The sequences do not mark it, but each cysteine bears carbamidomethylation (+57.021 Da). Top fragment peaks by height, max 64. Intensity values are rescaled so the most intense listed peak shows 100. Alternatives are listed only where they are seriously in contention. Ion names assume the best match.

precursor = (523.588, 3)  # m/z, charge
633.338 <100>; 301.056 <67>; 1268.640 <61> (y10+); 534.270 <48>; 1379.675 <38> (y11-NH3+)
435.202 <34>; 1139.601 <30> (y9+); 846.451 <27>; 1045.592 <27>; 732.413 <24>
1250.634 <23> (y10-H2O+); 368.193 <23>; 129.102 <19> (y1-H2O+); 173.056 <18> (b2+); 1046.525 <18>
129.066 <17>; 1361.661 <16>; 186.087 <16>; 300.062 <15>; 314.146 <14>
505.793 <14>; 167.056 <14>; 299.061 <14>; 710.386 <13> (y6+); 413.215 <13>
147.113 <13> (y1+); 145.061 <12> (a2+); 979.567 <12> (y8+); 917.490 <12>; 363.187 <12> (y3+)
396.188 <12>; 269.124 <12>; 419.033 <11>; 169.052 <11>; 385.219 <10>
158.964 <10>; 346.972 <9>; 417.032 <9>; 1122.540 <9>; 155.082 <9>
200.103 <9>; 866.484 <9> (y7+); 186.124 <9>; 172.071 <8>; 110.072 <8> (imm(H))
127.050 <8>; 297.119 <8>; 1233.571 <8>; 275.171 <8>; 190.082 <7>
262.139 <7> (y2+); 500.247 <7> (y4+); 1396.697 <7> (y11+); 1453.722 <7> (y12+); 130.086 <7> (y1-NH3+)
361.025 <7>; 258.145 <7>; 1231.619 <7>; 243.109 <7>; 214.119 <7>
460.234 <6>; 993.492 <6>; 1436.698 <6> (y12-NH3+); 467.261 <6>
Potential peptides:
* DGQECLRPIHTDK | 99%
PTMs: only the fixed ones
Calculated monoisotopic mass: 1567.7413 Da
Intensity explained: 30%
Cleavages seen: 11 of 12
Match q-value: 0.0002
Protein match: Uncharacterized protein (NVIE_028510, A0A060HPQ8)
Residues: 86-98
Precursor neutral mass: 1567.742 Da

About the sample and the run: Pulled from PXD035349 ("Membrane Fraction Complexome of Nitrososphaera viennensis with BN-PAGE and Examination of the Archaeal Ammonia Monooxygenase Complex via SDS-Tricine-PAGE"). The sample is from Nitrososphaera viennensis EN76. Proteins were subjected to digestion with trypsin. The mass spectrometer used for acquisition was Q Exactive HF. Where isotope peaks gave a fragment's charge, it was converted to its singly charged m/z.